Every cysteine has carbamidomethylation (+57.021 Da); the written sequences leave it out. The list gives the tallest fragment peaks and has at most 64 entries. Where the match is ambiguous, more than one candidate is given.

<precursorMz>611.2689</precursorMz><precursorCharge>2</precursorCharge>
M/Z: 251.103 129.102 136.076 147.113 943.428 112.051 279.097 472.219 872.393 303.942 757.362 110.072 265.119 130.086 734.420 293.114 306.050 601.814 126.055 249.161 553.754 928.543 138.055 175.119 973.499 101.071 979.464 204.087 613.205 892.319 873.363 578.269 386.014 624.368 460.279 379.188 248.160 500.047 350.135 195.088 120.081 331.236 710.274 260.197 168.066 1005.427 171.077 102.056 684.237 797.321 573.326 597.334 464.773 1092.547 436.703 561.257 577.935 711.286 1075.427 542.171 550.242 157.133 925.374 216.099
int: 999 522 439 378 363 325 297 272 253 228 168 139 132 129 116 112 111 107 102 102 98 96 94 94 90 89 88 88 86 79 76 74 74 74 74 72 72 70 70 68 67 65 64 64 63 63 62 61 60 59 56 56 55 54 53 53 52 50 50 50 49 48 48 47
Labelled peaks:
y1 +K 147.113
y2 +L 260.197
y3 +A 331.236
y4 +E 460.279
y5 +H 597.334
y6 +C 757.362
y6^2 379.188
y7 +D 872.393
y7^2 436.703
y8 +A 943.428
y8^2 472.219
y9^2 +Y 553.754
b2 +DY 279.097
b3 +A 350.135
b9 1075.427
y1-H2O 129.102
y1-NH3 130.086
a2 251.103
immonium E 102.056
immonium H 110.072
immonium Y 136.076
ID: DYADCHEALK 90%
Calculated mass: 1220.5132 Da
Error: +8.2 ppm
Intensity explained: 56%
Backbone bonds with an ion: 9 of 9
From protein: FERM, ARHGEF and pleckstrin domain-containing protein 2 (Farp2, Q91VS8)
Residues: 708-717
Protein's organism: Mus musculus
Measured neutral mass: 1220.523 Da

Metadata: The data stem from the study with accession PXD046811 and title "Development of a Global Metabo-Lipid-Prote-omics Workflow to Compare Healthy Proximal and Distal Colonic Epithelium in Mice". The sample was sourced from Mus musculus. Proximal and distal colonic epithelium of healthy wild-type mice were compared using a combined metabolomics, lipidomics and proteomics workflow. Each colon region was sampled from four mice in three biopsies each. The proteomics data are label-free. The sample: genotype: wild type; health: healthy. For digestion, trypsin was used. Spectra were recorded on Q Exactive HF-X using HCD fragmentation.